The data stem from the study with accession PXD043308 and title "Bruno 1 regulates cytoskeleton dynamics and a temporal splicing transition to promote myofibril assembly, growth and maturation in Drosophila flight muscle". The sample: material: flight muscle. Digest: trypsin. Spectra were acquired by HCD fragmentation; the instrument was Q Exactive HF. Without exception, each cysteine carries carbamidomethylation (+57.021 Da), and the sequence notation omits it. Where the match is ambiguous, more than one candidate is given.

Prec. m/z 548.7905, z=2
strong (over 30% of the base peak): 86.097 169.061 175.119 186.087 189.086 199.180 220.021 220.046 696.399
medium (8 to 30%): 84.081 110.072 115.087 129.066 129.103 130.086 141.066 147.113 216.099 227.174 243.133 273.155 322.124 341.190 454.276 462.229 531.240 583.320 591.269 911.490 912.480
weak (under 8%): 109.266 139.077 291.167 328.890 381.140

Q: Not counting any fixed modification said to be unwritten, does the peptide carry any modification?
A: The answer is no.

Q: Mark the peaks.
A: 147.113 is y1 +K; 341.190 is y3 +GH; 454.276 is y4 +L; 583.320 is y5 +E; 696.399 is y6 +I; 911.490 is y8 +SQ; 186.087 is b2 +GQ; 129.103 is y1-H2O; 130.086 is y1-NH3; 169.061 is b2-NH3; 84.081 is immonium K-NH3; 86.097 is immonium L/I; 110.072 is immonium H

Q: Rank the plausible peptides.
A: GQSQIELGHK, 99%

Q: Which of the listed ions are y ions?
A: y1, y3, y4, y5, y6 and y8.

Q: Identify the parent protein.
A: FI17814p1 (plx, E1JJ52), residues 435 to 444.

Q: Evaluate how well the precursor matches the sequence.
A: We calculate m/z 548.7909, so the error is -0.8 ppm.